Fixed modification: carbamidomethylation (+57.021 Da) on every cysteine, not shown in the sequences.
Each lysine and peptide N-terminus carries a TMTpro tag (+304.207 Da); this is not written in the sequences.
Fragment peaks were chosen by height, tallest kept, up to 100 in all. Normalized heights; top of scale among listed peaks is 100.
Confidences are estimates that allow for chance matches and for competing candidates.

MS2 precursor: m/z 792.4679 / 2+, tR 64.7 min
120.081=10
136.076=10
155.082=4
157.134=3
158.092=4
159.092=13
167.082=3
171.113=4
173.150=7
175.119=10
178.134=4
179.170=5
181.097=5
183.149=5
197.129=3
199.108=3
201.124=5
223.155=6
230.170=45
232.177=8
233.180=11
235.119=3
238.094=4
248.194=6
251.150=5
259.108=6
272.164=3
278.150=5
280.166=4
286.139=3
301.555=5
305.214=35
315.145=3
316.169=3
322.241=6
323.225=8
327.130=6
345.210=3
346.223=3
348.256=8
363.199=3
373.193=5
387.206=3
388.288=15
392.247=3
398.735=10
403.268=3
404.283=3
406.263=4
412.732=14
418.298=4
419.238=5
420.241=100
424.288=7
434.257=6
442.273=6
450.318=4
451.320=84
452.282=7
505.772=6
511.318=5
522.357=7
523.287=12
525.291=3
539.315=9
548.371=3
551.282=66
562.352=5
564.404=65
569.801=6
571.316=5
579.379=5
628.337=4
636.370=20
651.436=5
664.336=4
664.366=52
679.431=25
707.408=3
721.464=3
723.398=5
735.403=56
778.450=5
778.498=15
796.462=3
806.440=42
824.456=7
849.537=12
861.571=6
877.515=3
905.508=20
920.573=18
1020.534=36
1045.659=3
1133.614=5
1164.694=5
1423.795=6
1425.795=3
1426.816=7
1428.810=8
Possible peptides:
1. DMIAAVDLK 99%
PTMs: only the fixed ones; Calculated mass: 1582.9250 Da; Share of listed intensity explained: 61%; Cleavages seen: 8 of 8; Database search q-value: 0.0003; Protein match: Rho guanine nucleotide exchange factor 28 (Arhgef28, P0C6P5); Location: 1035-1043; Taxon: Rattus norvegicus; Observed mass: 1582.921 Da
Peak labels: 171.113: AV internal; 286.139: AVD internal; 305.214: whole tag; 316.169: MIA internal; 387.206: MIAA internal; 392.247: a1; 420.241: b1; 451.320: y1; 523.287: a2; 551.282: b2; 564.404: y2; 636.370: a3; 664.366: b3; 679.431: y3; 707.408: a4; 735.403: b4; 778.450: a5; 778.498: y4; 806.440: b5; 849.537: y5; 877.515: a6; 905.508: b6; 920.573: y6; 1020.534: b7; 1133.614: b8; 1164.694: y8

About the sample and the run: Biological source: Rattus norvegicus. Sample conditions: material: whole brain. Protease used: trypsin. Fragmentation: HCD; instrument: Orbitrap Fusion.